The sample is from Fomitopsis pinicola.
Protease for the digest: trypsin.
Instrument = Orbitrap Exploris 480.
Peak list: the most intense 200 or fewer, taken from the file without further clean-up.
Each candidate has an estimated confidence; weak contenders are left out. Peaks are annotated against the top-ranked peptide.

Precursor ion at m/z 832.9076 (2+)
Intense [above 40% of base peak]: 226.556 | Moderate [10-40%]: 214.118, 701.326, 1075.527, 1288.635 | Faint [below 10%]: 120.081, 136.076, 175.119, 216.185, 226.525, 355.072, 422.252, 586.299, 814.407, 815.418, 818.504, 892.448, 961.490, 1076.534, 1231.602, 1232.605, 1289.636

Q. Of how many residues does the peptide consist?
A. Number of residues: 14.

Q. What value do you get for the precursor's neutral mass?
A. The neutral mass is 1663.801 Da, from (m/z − 1.00728) × 2.

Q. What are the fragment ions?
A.
1075.527,y8
701.326,y5
1288.635,y11
214.118,b2
136.076,imm. Y
1289.636,y11 isotope
961.490,y7
586.299,y4
1231.602,y10
175.119,y1
814.407,y6
120.081,imm. F
1076.534,y8 isotope
1232.605,y10 isotope

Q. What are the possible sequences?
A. VNYGGVNFIDTYFR (0.99)

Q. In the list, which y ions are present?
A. y1, y4, y5, y6, y7, y8, y10 and y11.